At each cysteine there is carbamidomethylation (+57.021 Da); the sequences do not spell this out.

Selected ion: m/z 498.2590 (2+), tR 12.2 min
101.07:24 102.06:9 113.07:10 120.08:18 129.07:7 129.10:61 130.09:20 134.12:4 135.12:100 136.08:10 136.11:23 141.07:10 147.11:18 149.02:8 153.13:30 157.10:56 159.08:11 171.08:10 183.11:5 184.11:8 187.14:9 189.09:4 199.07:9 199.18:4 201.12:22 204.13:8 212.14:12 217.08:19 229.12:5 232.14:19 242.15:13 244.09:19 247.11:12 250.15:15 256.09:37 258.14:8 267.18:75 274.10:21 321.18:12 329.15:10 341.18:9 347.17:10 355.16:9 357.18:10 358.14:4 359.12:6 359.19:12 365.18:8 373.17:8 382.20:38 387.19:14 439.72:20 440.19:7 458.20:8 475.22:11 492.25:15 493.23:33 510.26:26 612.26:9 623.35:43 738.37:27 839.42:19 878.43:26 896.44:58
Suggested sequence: VGTDIQDNK[Label:13C(6)]
Estimated confidence: 99%
Runners-up: nothing close
Calculated monoisotopic mass: 994.5027 Da
Bond coverage: 8 of 8
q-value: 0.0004
Protein's organism: Mus musculus
Neutral mass: 994.503 Da
Annotated peaks:
mz,ion
101.07,Q immonium
129.10,a2
135.12,y1-H2O
136.11,y1-NH3
141.07,int GT-H2O
153.13,y1
157.10,b2
159.08,int GT
189.09,int TD-CO
199.07,int TD-H2O
201.12,int DI-CO
217.08,int TD
229.12,int DI
242.15,int IQ
244.09,int QD
250.15,y2-NH3
256.09,int GTD-H2O
258.14,b3
267.18,y2
274.10,int GTD
355.16,b4-H2O
357.18,int DIQ
358.14,int QDN
365.18,y3-NH3
373.17,b4
382.20,y3
387.19,int GTDI
439.72,y8-H2O(2+)
492.25,y4-H2O
493.23,y4-NH3
510.26,y4
623.35,y5
738.37,y6
839.42,y7
878.43,y8-H2O
896.44,y8

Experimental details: Source species: Mus musculus. Recorded for this sample: treatment: germ-free. Protease for the digest: trypsin. Precursors were fragmented using HCD.